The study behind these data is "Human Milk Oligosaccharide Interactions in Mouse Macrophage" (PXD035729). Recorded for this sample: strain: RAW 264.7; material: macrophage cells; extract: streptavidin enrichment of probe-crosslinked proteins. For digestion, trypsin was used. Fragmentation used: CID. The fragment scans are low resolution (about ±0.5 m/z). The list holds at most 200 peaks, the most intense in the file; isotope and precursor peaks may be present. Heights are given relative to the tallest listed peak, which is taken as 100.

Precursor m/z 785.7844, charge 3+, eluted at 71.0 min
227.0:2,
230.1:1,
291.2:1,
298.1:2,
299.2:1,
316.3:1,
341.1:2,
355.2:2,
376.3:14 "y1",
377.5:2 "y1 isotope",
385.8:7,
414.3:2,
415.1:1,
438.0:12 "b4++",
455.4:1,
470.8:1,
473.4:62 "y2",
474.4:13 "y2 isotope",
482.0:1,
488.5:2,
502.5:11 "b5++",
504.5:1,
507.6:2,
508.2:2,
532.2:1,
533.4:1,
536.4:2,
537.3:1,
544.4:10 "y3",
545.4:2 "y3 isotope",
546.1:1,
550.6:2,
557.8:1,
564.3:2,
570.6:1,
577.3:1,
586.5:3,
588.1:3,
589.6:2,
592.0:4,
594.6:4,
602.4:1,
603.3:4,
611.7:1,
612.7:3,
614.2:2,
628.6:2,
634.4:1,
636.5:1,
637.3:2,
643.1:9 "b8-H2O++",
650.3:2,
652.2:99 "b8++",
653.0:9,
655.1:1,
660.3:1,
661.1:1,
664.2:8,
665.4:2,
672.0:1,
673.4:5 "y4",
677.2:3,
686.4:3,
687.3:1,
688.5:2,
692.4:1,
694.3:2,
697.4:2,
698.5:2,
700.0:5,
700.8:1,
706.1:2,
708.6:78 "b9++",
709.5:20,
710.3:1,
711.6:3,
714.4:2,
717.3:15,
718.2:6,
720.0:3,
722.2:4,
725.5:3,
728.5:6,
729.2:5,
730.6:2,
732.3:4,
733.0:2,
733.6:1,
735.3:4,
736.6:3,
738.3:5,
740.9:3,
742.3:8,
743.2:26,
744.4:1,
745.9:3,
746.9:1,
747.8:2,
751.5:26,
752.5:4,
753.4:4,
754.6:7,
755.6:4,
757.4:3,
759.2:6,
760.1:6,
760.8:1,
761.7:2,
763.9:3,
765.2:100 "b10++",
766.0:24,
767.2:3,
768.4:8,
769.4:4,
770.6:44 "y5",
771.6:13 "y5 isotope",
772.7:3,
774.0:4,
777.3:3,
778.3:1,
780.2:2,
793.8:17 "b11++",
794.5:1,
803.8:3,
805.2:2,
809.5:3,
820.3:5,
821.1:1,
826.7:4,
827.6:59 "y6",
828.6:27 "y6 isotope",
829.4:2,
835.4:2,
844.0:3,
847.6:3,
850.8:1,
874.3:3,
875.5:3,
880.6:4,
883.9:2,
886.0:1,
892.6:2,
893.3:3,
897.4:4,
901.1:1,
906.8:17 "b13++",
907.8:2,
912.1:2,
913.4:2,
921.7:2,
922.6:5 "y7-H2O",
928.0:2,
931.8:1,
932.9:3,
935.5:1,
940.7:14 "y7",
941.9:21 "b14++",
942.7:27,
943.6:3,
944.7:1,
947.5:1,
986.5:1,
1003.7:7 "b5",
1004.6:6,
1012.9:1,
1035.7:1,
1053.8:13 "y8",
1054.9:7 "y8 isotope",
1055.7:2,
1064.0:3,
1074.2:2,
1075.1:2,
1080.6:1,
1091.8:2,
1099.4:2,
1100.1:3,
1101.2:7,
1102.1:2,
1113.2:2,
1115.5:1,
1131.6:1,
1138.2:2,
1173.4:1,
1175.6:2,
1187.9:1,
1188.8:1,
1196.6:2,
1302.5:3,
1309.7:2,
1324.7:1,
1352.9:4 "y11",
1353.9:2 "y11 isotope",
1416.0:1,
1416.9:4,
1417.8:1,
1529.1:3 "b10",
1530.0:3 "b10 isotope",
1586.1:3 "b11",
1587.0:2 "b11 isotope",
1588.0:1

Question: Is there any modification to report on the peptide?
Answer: Yes, list a TMT 6/10/11-plex tag on the N-terminus, a TMT 6/10/11-plex tag on K2 and a TMT 6/10/11-plex tag on K16.

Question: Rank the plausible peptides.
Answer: (tmt)-SK(tmt)AEEPSDLIGPEAPK(tmt) (secure)

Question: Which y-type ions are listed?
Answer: y1, y2, y3, y4, y5, y6, y7, y8 and y11.